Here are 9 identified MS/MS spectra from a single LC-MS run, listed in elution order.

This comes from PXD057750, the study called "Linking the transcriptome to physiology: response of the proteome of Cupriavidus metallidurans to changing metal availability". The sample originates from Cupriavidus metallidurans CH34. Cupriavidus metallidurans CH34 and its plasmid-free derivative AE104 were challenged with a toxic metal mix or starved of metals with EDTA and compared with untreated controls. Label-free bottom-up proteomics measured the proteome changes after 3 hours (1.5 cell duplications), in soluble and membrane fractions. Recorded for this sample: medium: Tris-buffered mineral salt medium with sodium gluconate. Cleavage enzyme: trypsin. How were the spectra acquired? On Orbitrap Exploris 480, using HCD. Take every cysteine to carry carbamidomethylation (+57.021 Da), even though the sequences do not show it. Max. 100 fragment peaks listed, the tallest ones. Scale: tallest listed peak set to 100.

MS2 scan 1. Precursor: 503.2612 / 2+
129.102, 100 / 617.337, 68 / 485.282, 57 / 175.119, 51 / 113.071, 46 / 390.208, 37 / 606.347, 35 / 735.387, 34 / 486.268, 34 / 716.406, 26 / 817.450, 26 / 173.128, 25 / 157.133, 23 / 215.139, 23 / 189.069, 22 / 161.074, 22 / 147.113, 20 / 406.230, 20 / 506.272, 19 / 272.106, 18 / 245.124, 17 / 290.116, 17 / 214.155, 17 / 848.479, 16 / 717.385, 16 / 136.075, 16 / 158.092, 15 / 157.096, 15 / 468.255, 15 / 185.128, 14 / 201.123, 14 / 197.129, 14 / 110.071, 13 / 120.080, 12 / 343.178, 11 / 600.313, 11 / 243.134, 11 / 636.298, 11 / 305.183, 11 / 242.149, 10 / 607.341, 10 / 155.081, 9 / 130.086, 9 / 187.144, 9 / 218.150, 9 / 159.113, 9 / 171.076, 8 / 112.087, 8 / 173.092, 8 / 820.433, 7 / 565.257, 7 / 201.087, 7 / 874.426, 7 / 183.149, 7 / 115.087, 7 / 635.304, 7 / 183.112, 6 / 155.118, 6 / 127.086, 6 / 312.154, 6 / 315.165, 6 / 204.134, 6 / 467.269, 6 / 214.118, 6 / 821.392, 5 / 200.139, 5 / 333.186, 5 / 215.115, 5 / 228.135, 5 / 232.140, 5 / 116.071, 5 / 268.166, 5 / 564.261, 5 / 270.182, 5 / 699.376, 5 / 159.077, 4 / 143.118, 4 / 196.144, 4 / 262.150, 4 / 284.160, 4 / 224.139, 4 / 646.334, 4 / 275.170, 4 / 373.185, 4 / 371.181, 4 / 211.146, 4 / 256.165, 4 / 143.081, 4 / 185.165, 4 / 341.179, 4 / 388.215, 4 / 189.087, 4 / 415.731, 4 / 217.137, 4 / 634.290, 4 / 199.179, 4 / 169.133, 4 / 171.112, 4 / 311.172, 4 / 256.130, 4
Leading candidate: GMTVNLGTGR
Match probability: 0.99
Alternative assignments: n/a
Neutral mass: 1004.508 Da | Residues the ladder does not order: G1-M2, N5-L6
Labelled peaks: 617.337 y6+, 485.282 y5-H2O+, 175.119 y1+, 390.208 y4+, 486.268 y5-NH3+, 716.406 y7+, 817.450 y8+, 189.069 b2+, 161.074 a2+, 272.106 b3-H2O+, 290.116 b3+, 158.092 y1-NH3+, 600.313 y6-NH3+, 112.087 R-NH3 immonium, 315.165 int. TVN, 333.186 y3+, 215.115 y2-NH3+, 232.140 y2+, 699.376 y7-NH3+, 373.185 y4-NH3+
Likely also present: GVIETVTSAK [z=2] - 147.113 y1+, 157.096 b2+, 218.150 y2+, 270.182 b3+, 305.183 y3+, 406.230 y4+, 606.347 y6+, 735.387 y7+

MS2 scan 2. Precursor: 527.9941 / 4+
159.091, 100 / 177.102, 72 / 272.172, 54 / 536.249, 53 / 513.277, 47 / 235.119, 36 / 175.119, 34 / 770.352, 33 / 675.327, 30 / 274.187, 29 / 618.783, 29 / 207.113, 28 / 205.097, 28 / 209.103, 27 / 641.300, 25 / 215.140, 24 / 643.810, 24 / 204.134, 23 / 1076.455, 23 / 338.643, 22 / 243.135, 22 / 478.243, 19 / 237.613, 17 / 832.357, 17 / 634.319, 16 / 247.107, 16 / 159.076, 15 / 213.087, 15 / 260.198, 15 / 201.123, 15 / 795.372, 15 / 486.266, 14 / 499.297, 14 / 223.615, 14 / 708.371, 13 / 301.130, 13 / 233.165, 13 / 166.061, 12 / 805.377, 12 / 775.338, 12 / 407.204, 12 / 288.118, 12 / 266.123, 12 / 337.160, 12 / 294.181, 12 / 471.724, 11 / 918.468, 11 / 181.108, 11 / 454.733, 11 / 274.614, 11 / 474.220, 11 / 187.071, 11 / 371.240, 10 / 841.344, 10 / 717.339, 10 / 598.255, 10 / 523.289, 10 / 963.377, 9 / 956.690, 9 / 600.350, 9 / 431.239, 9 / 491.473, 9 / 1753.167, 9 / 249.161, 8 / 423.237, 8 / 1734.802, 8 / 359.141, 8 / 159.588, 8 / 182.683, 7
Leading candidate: GAHAHSDFPNRDDENWLK
Match probability: 0.90
Alternative assignments: n/a
Neutral mass: 2107.947 Da | Residues the ladder does not order: G1-H3, S6-D7, P9-E14, L17-K18
Labelled peaks: 159.091 W immonium, 643.810 y10++, 338.643 b7++, 237.613 b5++, 832.357 b15++, 260.198 y2+, 775.338 b14++, 266.123 b3+, 337.160 b4+, 474.220 b5+, 717.339 y11++
Likely also present: RAGLDYHEYATMR [z=3] - 175.119 y1+, 407.204 y3+, 478.243 y4+, 513.277 b5+, 770.352 y6+

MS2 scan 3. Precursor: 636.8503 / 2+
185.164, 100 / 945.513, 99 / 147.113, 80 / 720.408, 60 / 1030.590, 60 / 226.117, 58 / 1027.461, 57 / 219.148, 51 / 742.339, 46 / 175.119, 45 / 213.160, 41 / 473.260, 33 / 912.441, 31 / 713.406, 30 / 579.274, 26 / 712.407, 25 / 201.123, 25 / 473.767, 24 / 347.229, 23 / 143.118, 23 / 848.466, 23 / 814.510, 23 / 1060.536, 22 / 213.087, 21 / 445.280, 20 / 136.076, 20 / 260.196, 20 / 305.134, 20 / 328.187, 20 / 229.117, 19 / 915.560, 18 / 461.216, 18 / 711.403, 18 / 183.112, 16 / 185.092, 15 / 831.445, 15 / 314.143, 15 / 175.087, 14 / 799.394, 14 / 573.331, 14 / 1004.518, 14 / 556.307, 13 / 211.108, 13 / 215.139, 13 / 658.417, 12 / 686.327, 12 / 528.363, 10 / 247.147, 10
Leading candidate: VLDPQFQGQIK
Match probability: 0.99
Alternative assignments: n/a
Neutral mass: 1271.686 Da | Residues the ladder does not order: V1-L2, G8-Q9
Labelled peaks: 185.164 a2+, 945.513 y8+, 147.113 y1+, 720.408 y6+, 226.117 int. PQ, 213.160 b2+, 473.260 y8++, 201.123 int. LD-CO, 848.466 y7+, 1060.536 y9+, 213.087 int. DP, 445.280 y4+, 260.196 y2+, 328.187 b3+, 229.117 int. LD, 461.216 int. QFQG, 185.092 int. DP-CO, 831.445 y7-NH3+, 314.143 int. QGQ, 573.331 y5+, 556.307 y5-NH3+, 686.327 int. PQFQGQ

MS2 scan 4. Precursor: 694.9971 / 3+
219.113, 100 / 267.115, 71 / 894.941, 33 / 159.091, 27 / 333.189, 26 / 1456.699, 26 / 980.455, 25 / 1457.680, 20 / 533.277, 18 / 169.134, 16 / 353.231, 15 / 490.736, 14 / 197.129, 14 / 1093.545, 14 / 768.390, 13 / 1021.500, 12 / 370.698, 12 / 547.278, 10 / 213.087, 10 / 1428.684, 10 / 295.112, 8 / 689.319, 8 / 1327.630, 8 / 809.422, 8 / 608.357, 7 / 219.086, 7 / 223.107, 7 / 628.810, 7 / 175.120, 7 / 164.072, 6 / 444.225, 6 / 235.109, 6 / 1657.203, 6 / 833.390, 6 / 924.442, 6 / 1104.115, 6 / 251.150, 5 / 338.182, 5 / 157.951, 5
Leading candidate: YMPVRPASCPDLYAEWK
Match probability: 0.90
Alternative assignments: n/a
Neutral mass: 2081.969 Da | Residues the ladder does not order: Y1-M2, P3-C9, L12-Y13, A14-E15, W16-K17
Labelled peaks: 267.115 a2+, 894.941 y15++, 159.091 W immonium, 333.189 y2+, 533.277 y4+, 353.231 int. PVR, 1021.500 y8+, 295.112 b2+, 689.319 precursor-NH3+++, 809.422 y6+, 223.107 y3-NH3++, 444.225 y3-H2O+, 924.442 y7+

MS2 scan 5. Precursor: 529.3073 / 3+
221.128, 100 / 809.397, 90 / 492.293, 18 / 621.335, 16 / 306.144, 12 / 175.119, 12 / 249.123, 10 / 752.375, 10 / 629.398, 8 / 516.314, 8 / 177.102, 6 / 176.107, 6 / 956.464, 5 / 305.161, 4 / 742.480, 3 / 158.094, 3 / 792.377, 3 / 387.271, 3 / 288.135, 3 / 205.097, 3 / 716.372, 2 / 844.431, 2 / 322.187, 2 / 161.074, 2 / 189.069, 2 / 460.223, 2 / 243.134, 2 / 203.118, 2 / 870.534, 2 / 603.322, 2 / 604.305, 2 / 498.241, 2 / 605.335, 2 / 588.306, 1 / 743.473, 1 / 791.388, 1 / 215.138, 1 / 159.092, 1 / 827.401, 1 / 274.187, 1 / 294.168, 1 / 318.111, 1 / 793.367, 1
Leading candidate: KPFNTQQLIELVR
Match probability: 0.90
Alternative assignments: n/a
Neutral mass: 1584.900 Da | Residues the ladder does not order: K1-Q6
Labelled peaks: 175.119 y1+, 629.398 y5+, 516.314 y4+, 742.480 y6+, 158.094 y1-NH3+, 387.271 y3+, 716.372 b6+, 844.431 b7+, 870.534 y7+, 827.401 b7-NH3+, 274.187 y2+
Likely also present: TFGMEGLFR [z=2] - 249.123 b2+, 306.144 b3+, 322.187 y2+, 492.293 y4+, 621.335 y5+, 752.375 y6+, 809.397 y7+, 956.464 y8+

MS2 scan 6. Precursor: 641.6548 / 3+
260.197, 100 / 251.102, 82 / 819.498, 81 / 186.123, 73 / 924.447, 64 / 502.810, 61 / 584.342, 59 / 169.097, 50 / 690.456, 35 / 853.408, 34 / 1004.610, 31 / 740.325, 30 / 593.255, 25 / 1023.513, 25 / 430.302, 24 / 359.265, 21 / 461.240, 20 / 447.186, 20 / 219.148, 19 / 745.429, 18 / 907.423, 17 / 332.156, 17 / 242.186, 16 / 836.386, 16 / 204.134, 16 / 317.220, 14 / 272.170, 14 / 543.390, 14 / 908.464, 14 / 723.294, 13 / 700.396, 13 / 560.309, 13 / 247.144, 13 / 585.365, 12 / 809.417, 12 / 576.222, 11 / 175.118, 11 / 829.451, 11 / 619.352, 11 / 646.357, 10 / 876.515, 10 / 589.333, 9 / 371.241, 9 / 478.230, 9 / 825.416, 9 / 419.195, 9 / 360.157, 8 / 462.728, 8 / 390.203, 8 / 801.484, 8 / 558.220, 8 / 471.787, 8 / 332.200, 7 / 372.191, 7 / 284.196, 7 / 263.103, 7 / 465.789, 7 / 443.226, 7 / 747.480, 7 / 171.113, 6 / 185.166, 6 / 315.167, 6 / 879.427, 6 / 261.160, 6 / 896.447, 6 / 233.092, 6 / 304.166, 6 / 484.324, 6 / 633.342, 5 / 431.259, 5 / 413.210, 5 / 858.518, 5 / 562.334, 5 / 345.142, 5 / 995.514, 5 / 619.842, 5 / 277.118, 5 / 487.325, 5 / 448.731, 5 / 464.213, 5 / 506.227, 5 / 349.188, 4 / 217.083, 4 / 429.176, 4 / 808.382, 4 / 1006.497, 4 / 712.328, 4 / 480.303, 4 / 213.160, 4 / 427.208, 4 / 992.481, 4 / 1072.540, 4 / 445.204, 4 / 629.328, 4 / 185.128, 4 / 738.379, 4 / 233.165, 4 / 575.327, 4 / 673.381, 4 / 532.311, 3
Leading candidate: FVISEQFDQEDTIVPR
Match probability: 0.90
Alternative assignments: n/a
Neutral mass: 1921.943 Da | Residues the ladder does not order: F1-V2, I3-F7, D8-Q9
Labelled peaks: 186.123 y3++, 219.148 a2+, 272.170 y2+, 700.396 y6+, 247.144 b2+, 585.365 y5+, 175.118 y1+, 829.451 y7+, 371.241 y3+, 879.427 y15-H2O++, 484.324 y4+, 1072.540 y9+

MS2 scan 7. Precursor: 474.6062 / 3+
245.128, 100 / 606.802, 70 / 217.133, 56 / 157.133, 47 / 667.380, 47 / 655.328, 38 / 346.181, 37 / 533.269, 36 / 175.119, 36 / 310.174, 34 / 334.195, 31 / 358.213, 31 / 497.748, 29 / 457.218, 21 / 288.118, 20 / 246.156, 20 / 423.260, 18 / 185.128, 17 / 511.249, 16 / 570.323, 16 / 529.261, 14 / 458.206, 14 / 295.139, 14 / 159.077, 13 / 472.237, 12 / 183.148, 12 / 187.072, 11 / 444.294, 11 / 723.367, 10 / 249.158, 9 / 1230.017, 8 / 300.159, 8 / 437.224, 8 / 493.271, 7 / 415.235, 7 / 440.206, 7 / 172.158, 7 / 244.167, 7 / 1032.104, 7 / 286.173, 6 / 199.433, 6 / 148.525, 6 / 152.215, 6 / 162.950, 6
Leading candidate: AITGELGIPFIYK
Match probability: 0.98
Alternative assignments: n/a
Neutral mass: 1420.797 Da | Residues the ladder does not order: A1-I2, G4-E5, L6-I8, Y12-K13
Labelled peaks: 157.133 a2+, 667.380 y5+, 310.174 y2+, 334.195 y5++, 358.213 int. IPF, 288.118 int. TGE, 423.260 y3+, 185.128 b2+, 570.323 y4+, 472.237 b5+, 286.173 b3+

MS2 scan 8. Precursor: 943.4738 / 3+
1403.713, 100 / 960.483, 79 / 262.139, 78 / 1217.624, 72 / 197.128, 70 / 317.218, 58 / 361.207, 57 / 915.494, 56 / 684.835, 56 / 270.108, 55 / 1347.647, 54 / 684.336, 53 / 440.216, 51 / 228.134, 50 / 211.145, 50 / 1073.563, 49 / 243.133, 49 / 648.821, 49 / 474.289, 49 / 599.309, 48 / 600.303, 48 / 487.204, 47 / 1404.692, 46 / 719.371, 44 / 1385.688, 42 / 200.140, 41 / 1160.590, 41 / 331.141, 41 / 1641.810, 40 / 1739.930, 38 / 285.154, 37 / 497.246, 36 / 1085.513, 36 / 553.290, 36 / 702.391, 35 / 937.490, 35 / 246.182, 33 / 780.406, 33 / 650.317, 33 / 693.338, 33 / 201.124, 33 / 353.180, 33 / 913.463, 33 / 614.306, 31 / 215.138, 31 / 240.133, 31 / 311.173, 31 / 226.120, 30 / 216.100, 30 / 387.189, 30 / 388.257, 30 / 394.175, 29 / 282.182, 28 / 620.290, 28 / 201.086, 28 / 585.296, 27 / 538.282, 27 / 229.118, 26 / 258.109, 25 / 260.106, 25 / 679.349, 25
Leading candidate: LNPGDVALLCSDGLWGSLEEDIIVDK
Match probability: 0.90
Alternative assignments: n/a
Neutral mass: 2827.400 Da | Residues the ladder does not order: L1-N2, P3-L14, D21-I22, D25-K26
Labelled peaks: 1403.713 y12+, 960.483 y8+, 262.139 y2+, 1217.624 y11+, 361.207 y3+, 270.108 int. PGD, 228.134 b2+, 1073.563 y9+, 474.289 y4+, 600.303 y11-H2O++, 487.204 int. LEED, 1385.688 y12-H2O+, 200.140 a2+, 1160.590 y10+, 331.141 int. WGS, 702.391 y6+, 650.317 b7-NH3+, 693.338 y12-H2O++

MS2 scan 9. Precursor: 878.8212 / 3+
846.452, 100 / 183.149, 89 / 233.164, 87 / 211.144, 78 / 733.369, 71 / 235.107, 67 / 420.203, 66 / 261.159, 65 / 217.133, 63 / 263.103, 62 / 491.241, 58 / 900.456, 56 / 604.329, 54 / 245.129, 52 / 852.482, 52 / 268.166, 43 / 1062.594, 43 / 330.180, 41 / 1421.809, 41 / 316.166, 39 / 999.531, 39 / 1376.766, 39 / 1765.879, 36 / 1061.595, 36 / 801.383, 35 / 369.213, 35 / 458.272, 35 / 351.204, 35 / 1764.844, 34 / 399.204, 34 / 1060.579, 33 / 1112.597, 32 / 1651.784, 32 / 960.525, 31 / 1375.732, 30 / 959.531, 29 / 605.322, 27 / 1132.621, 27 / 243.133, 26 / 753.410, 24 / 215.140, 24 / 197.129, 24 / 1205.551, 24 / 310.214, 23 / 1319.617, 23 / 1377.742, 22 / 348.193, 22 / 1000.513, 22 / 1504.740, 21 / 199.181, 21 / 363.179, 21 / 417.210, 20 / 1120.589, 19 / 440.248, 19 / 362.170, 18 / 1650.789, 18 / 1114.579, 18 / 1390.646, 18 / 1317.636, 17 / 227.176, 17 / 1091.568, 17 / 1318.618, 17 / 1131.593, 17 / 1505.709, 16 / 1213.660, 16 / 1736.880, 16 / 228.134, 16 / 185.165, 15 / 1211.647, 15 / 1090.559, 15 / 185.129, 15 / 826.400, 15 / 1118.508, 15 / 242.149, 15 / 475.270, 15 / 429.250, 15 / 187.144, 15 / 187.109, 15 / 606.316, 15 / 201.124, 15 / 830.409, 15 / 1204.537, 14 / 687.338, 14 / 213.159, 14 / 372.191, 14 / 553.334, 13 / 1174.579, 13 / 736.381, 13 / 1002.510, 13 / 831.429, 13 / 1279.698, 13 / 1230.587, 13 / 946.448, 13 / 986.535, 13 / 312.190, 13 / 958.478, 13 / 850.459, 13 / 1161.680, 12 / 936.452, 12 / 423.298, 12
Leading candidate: DFVPITQLAEVPLVLVVNNDSPVR
Match probability: 0.90
Alternative assignments: n/a
Neutral mass: 2633.442 Da | Residues the ladder does not order: D1-F2, P4-E10, P12-V14, N19-D20, S21-R24
Labelled peaks: 235.107 a2+, 263.103 b2+, 900.456 y8+, 1421.809 y13+, 999.531 y9+, 801.383 y7+, 458.272 y4+, 1112.597 y10+, 362.170 b3+, 1114.579 b10+, 1213.660 b11+, 687.338 y6+
Likely also present: IFSVSGDVERPGNYEIPLGTPFATLLELAGGMR [z=4] - 261.159 b2+, 348.193 b3+, 363.179 y3+, 420.203 y4+, 491.241 y5+, 733.369 y7+, 846.452 y8+, 959.531 y9+, 1060.579 y10+, 1090.559 b10+, 1375.732 y13+